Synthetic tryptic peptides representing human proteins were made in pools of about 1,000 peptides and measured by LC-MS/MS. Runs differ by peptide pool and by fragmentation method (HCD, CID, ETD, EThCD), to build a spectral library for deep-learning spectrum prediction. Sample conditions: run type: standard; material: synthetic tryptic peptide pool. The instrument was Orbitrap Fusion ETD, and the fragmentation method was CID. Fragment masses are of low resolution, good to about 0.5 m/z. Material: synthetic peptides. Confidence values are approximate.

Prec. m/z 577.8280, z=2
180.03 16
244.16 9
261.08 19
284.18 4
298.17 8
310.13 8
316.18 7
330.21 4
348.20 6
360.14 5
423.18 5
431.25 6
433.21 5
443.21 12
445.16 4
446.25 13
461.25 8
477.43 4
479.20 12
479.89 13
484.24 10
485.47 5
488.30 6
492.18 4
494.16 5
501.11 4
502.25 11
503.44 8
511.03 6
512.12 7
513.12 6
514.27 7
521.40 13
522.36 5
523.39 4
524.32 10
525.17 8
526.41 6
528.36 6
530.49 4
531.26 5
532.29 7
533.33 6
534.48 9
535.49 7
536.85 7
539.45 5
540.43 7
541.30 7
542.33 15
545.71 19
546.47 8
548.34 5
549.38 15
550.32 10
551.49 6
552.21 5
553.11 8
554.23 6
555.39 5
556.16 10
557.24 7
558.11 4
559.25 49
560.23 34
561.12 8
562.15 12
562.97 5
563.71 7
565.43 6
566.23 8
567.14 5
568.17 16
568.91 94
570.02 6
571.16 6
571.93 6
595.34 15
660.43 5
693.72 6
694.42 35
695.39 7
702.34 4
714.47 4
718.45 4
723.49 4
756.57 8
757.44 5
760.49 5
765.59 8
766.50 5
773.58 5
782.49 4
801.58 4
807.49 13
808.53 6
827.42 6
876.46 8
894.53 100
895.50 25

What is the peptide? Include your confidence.
LM(ox)SIVATIYK
Confidence in the match: very high
Close rivals: none found

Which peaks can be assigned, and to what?
310.13 [y2], 423.18 [y3], 524.32 [y4], 595.34 [y5], 298.17 [y5^2], 694.42 [y6], 807.49 [y7], 894.53 [y8], 521.40 [y9^2], 261.08 [b2], 348.20 [b3], 461.25 [b4], 330.21 [b3-H2O], 443.21 [b4-H2O], 542.33 [b5-H2O], 714.47 [b7-H2O], 827.42 [b8-H2O], 433.21 [a4], 568.91 [precursor-H2O^2], 695.39 [y6 M+1], 808.53 [y7 M+1], 895.50 [y8 M+1]